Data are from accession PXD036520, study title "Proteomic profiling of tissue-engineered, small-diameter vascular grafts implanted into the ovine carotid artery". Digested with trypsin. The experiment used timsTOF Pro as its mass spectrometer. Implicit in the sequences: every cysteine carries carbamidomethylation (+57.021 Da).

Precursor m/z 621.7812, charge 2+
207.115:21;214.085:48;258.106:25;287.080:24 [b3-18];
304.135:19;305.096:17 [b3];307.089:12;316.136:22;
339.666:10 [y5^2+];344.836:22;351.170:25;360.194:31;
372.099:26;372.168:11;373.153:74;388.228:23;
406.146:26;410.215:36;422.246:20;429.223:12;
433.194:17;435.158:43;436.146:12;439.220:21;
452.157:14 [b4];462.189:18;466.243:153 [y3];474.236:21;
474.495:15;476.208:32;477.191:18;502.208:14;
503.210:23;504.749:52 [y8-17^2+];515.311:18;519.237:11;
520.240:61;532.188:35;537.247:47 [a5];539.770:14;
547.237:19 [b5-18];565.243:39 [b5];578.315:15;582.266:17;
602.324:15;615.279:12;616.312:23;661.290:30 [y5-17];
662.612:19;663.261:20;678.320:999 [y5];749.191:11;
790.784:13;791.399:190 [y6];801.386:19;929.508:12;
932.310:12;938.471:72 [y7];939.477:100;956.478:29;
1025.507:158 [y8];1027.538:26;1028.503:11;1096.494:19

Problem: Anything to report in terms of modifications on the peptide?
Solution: No, none to report.

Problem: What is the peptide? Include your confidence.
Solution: GCSFLPDQYR
Conf.: 99%

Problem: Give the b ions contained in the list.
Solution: b3, b4 and b5.

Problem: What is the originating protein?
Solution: Prosaposin (PSAP, A0AC11C3C5), residues 443 to 452 (not unique: other genes encoding it, 1).